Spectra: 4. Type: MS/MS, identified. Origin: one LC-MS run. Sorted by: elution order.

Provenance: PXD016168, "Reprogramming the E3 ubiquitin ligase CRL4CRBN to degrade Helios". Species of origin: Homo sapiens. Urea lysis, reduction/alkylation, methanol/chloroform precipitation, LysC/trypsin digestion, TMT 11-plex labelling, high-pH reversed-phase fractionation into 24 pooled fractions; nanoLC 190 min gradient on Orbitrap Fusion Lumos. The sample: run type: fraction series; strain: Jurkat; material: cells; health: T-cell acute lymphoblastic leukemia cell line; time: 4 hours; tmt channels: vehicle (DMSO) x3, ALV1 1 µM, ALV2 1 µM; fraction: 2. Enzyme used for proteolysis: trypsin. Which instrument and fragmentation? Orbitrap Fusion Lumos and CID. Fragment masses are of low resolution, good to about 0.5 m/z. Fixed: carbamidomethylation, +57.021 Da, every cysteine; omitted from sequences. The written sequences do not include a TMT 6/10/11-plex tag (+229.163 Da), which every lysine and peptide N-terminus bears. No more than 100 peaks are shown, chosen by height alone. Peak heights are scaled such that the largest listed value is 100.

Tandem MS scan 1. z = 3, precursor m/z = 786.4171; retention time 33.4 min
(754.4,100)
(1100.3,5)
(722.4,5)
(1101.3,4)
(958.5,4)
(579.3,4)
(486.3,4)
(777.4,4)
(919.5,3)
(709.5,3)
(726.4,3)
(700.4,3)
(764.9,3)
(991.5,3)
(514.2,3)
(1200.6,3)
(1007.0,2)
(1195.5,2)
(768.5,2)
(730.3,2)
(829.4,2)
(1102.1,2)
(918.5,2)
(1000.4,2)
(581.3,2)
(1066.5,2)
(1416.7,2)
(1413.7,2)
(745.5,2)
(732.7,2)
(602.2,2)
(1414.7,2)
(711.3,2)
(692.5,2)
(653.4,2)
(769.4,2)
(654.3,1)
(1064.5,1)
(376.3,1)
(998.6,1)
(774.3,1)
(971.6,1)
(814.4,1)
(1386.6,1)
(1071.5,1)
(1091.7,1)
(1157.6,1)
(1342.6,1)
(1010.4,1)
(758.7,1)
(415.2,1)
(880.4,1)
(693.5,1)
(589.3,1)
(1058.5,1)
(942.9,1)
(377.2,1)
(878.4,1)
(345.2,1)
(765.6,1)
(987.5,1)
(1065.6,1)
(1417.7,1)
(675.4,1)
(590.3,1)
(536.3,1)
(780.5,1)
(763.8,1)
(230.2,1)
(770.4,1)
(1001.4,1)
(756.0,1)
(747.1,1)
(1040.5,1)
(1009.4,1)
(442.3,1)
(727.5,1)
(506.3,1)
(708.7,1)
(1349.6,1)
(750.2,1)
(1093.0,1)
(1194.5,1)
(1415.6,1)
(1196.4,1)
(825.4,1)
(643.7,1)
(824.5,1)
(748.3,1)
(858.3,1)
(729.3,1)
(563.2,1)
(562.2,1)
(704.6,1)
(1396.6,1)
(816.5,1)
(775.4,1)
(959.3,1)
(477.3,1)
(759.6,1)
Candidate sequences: {"DQEQVELEGESSAPPRK": 0.99}
Modified residues: only the fixed ones
Chemical formula: C94[13C]8H167N25[15N]2O36
Observed mass: 2356.229 Da
Ions assigned: 486.3: y7 2+ | 579.3: y9 2+ | 700.4: y11 2+ | 709.5: y4-NH3 | 726.4: y4 | 727.5: y4 iso1 | 730.3: b4 | 764.9: y12 2+ | 829.4: b5 | 958.5: b6 | 959.3: b6 iso1 | 991.5: b16 2+ | 1007.0: y16 2+ | 1200.6: b8

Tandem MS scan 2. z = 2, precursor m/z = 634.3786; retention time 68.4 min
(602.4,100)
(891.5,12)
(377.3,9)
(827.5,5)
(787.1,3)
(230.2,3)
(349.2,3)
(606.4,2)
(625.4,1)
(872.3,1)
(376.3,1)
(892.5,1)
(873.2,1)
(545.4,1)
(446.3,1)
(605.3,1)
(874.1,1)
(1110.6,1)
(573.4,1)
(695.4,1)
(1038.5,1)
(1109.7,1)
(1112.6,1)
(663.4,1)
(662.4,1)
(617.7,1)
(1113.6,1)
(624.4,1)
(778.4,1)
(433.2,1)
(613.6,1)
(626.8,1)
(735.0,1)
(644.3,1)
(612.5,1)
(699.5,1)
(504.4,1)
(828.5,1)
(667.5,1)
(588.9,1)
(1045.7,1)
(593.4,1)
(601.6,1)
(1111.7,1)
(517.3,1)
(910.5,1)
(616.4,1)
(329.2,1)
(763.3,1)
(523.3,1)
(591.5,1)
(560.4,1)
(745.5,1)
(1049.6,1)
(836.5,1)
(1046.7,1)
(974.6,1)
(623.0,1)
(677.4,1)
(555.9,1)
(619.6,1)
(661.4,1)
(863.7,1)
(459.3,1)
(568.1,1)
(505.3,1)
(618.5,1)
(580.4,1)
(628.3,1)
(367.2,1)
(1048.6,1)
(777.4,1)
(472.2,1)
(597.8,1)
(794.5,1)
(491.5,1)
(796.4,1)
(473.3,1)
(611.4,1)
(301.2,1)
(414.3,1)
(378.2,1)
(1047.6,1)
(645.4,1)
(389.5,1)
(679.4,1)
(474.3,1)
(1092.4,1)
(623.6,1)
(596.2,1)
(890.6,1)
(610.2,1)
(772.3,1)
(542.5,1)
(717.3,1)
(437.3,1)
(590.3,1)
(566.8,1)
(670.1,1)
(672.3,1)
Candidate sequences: {"FPVATM[Oxidation]K": 0.90}
Modified residues: oxidation on M6
Chemical formula: C53[13C]8H100N10[15N]2O14S
Observed mass: 1266.743 Da
Ions assigned: 349.2: a1 | 377.3: b1 | 378.2: b1 iso1 | 891.5: y6

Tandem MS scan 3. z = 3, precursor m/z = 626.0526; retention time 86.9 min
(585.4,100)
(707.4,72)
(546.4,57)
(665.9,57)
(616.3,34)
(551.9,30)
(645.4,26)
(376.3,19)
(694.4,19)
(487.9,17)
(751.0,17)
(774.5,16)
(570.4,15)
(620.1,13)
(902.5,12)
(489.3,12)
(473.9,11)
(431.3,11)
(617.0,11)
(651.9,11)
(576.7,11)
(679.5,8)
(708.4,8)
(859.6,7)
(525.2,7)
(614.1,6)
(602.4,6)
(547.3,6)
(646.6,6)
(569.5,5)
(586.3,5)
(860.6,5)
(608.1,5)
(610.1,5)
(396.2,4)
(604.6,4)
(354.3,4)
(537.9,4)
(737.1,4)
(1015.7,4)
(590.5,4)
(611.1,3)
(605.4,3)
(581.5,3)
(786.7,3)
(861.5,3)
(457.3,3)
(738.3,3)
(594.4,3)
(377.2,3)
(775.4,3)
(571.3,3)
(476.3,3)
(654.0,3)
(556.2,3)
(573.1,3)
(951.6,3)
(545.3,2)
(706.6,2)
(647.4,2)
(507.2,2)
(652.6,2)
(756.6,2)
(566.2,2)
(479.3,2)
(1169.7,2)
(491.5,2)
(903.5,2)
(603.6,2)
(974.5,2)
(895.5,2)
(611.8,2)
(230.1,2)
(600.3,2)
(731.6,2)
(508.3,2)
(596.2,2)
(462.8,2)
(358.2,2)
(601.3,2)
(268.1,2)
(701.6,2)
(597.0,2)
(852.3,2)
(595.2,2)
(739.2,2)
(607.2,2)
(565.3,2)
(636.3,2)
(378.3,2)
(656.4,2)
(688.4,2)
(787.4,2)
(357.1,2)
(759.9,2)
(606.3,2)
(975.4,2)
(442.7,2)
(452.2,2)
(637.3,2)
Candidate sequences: {"QVIHPGLQEVGLK": 0.99}
Modified residues: only the fixed ones
Chemical formula: C80[13C]8H148N20[15N]2O22
Observed mass: 1875.136 Da
Ions assigned: 376.3: y1 | 377.2: y1 iso1 | 431.3: b6 2+ | 457.3: b2 | 487.9: b7 2+ | 489.3: y2 | 546.4: y3 | 547.3: y3 iso1 | 551.9: b8 2+ | 570.4: b3 | 571.3: b3 iso1 | 585.4: y9 2+ | 616.3: b9 2+ | 620.1: parent-H2O 3+ | 645.4: y4 | 646.6: y4 iso1 | 654.0: y10 2+ | 665.9: b10 2+ | 679.5: a4 | 694.4: b11 2+ | 707.4: b4 | 708.4: b4 iso1 | 751.0: b12 2+ | 756.6: y5-H2O | 774.5: y5 | 775.4: y5 iso1 | 902.5: y6 | 903.5: y6 iso1 | 974.5: b7 | 975.4: b7 iso1 | 1015.7: y7 | 1169.7: y9

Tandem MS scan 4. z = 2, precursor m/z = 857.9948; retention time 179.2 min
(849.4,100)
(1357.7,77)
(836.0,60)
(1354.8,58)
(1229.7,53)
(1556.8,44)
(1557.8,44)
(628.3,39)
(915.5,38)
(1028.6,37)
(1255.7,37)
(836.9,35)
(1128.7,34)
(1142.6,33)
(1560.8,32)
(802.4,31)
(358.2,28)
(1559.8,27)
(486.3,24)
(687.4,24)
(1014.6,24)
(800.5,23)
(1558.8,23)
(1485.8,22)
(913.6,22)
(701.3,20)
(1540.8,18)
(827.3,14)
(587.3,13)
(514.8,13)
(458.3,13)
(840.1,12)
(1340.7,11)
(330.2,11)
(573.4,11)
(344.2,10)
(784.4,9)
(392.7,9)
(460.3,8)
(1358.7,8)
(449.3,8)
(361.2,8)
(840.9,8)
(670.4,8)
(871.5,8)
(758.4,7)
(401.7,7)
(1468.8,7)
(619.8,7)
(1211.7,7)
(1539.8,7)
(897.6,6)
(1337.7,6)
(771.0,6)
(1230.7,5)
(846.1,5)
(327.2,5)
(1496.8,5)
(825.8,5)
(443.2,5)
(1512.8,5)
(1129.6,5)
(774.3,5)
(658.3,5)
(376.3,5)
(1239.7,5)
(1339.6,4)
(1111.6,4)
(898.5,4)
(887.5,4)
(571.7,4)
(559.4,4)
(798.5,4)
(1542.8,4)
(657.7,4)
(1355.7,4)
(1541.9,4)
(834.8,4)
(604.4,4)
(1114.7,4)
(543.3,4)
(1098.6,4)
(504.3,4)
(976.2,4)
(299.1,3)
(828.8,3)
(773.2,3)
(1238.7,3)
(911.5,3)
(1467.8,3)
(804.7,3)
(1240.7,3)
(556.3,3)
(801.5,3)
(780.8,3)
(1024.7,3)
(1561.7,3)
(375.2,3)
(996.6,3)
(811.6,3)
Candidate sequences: {"QQTNTLLNLVWR": 0.99}
Modified residues: only the fixed ones
Chemical formula: C74[13C]4H128N21[15N]O21
Observed mass: 1713.975 Da
Ions assigned: 330.2: a1 | 344.2: y2-NH3 | 358.2: b1 | 361.2: y2 | 443.2: y3-NH3 | 458.3: a2 | 460.3: y3 | 486.3: b2 | 559.4: a3 | 573.4: y4 | 587.3: b3 | 687.4: y5 | 701.3: b4 | 774.3: a5 | 784.4: b5-H2O | 800.5: y6 | 801.5: y6 iso1 | 802.4: b5 | 849.4: parent-H2O 2+ | 887.5: a6 | 897.6: b6-H2O | 913.6: y7 | 915.5: b6 | 996.6: y8-H2O | 1014.6: y8 | 1028.6: b7 | 1111.6: y9-NH3 | 1114.7: a8 | 1128.7: y9 | 1129.6: y9 iso1 | 1142.6: b8 | 1211.7: y10-H2O | 1229.7: y10 | 1230.7: y10 iso1 | 1238.7: b9-NH3 | 1255.7: b9 | 1337.7: b10-NH3 | 1340.7: y11-NH3 | 1354.8: b10 | 1355.7: b10 iso1 | 1357.7: y11 | 1358.7: y11 iso1 | 1540.8: b11 | 1541.9: b11 iso1